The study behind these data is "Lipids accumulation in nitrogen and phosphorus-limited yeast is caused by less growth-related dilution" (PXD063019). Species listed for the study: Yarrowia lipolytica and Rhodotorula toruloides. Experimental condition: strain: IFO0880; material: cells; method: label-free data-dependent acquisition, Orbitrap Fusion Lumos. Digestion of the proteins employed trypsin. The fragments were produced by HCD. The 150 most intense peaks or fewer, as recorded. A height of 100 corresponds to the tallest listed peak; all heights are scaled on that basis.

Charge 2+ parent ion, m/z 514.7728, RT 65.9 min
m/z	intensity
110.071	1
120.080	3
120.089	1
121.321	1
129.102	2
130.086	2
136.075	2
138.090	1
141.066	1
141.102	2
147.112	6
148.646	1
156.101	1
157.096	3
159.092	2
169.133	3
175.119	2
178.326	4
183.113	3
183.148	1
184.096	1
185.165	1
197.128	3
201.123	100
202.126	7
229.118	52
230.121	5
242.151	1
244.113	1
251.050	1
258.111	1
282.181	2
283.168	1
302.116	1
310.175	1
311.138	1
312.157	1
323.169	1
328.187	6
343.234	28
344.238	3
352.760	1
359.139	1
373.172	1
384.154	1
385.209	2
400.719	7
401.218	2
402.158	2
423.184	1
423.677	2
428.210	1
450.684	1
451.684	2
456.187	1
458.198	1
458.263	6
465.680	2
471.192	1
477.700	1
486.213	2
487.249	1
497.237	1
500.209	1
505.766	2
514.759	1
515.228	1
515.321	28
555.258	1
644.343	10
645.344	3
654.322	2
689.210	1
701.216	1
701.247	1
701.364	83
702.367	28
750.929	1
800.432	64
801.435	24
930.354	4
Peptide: DLVGWDPVK
Probability correct: 0.99
PTMs: none | Elemental formula: C48H73N11O14 | Matched intensity: 83% | Cleavages seen: 6 of 8 | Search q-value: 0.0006
Peak identities: 147.112: y1 | 343.234: y3 | 458.263: y4 | 644.343: y5 | 701.364: y6 | 800.432: y7 | 400.719: y7 2+ | 229.118: b2 | 328.187: b3 | 385.209: b4 | 129.102: y1-H2O | 130.086: y1-NH3 | 310.175: b3-H2O | 201.123: a2 | 505.766: p-H2O 2+ | 157.096: internal VG | 169.133: internal PV-CO | 197.128: internal PV | 302.116: internal WD | 312.157: internal DPV | 456.187: internal GWDP | 159.092: W immonium | 202.126: a2 isotope | 230.121: b2 isotope | 344.238: y3 isotope | 401.218: y7 2+ isotope | 645.344: y5 isotope | 702.367: y6 isotope | 801.435: y7 isotope